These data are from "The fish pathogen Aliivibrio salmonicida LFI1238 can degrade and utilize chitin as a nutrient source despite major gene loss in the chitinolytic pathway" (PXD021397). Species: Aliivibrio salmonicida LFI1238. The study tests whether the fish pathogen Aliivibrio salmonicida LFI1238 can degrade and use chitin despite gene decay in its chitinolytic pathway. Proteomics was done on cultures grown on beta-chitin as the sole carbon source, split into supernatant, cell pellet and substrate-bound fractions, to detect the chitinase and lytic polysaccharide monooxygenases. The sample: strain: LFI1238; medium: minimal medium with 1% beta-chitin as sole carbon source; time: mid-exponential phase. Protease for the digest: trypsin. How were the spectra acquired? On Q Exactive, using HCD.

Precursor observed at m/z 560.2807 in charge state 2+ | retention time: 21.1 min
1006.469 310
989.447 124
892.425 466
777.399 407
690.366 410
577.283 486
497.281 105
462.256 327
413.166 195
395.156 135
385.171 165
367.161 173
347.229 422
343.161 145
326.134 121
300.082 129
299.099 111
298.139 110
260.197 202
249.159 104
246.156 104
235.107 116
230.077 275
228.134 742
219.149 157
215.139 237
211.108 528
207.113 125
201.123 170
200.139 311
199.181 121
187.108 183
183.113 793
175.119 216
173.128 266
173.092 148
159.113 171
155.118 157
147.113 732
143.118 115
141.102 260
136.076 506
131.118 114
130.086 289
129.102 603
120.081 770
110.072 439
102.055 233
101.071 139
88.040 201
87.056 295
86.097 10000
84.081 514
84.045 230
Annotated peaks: 84.081: immonium K-NH3, 86.097: immonium L/I, 87.056: immonium N, 88.040: immonium D, 129.102: y1-H2O+, 130.086: y1-NH3+, 147.113: y1+, 173.128: int SL-CO, 183.113: int SL-H2O, 200.139: a2+, 201.123: int SL, 211.108: b2-NH3+, 228.134: b2+, 230.077: int ND, 260.197: y2+, 326.134: b3-NH3+, 343.161: b3+, 347.229: y3+, 413.166: b4-NH3+, 462.256: y4+, 577.283: y5+, 690.366: y6+, 777.399: y7+, 892.425: y8+, 989.447: y9-NH3+, 1006.469: y9+
Putative peptide: INDSLDDSLK, probability 0.99
Molecular formula: C46H78N12O20
Monoisotopic mass: 1118.5455 Da
Mass error: +1.2 ppm
Share of listed intensity explained: 78%
Bonds covered: 9 of 9
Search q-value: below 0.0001
Taxon: Aliivibrio salmonicida
Measured neutral mass: 1118.547 Da